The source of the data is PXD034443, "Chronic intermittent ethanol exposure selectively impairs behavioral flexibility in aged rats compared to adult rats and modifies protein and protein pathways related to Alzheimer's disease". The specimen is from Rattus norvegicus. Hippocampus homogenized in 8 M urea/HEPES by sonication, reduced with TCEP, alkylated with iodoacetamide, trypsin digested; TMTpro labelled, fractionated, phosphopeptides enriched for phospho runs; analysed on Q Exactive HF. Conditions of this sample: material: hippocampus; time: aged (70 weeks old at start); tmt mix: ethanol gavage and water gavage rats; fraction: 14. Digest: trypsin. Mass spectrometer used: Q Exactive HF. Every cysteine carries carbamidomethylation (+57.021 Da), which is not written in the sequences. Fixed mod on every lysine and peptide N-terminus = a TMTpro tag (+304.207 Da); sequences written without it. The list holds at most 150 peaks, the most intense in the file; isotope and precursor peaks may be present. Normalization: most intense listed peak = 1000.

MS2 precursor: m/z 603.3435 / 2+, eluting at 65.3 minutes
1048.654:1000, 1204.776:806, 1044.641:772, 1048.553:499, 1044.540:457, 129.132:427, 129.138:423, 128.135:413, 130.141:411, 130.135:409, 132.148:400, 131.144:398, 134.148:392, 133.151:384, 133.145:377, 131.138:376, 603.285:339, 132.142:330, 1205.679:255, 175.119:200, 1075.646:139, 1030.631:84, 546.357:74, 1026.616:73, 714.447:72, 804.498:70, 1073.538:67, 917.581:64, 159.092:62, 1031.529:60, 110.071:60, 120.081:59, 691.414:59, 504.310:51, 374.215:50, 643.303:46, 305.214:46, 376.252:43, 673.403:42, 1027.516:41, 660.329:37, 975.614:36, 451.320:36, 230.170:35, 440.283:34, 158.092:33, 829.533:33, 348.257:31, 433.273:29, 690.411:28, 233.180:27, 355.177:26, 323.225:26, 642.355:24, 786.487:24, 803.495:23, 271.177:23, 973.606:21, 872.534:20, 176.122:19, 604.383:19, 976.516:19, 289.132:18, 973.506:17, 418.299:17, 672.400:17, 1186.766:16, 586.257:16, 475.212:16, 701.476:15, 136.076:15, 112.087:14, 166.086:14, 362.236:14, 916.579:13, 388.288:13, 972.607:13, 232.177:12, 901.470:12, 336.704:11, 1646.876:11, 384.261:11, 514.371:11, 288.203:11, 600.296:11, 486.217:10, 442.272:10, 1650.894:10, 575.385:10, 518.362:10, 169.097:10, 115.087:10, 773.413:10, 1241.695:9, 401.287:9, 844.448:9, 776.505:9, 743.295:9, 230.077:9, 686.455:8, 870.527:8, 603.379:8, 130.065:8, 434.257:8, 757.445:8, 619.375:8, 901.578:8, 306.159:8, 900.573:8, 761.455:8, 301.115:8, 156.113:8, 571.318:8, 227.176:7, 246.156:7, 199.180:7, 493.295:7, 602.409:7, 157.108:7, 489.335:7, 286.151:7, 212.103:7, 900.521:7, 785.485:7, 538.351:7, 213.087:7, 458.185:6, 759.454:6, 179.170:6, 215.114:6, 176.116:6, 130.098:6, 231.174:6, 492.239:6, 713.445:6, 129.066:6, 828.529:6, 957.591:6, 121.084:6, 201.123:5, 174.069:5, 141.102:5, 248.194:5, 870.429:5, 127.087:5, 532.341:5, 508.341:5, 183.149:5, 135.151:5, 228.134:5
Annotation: [(129.132, "reporter ion"), (129.138, "reporter ion"), (128.135, "reporter ion"), (130.141, "reporter ion"), (130.135, "reporter ion"), (132.148, "reporter ion"), (131.144, "reporter ion"), (134.148, "reporter ion"), (133.151, "reporter ion"), (133.145, "reporter ion"), (131.138, "reporter ion"), (132.142, "reporter ion"), (1205.679, "precursor"), (175.119, "y1"), (546.357, "b3"), (714.447, "b5"), (159.092, "imm W"), (643.303, "y5-NH3"), (305.214, "whole tag"), (660.329, "y5"), (158.092, "y1-NH3"), (433.273, "b2"), (872.534, "a6"), (176.122, "y1 M+1"), (289.132, "y2-NH3"), (475.212, "y3-NH3"), (112.087, "imm R-NH3"), (362.236, "b1"), (518.362, "a3"), (773.413, "y6"), (844.448, "y7"), (686.455, "a5"), (306.159, "y2"), (157.108, "y1-H2O"), (900.521, "b6"), (492.239, "y3"), (135.151, "reporter ion")]
Top hit: GALPAWMR [0.90]
Chemical formula: C49[13C]7H89N13[15N]2O12S
Calculated mass: 1204.6711 Da
Precursor mass error: +1.1 ppm
Matched intensity: 49%
Taxon: Rattus norvegicus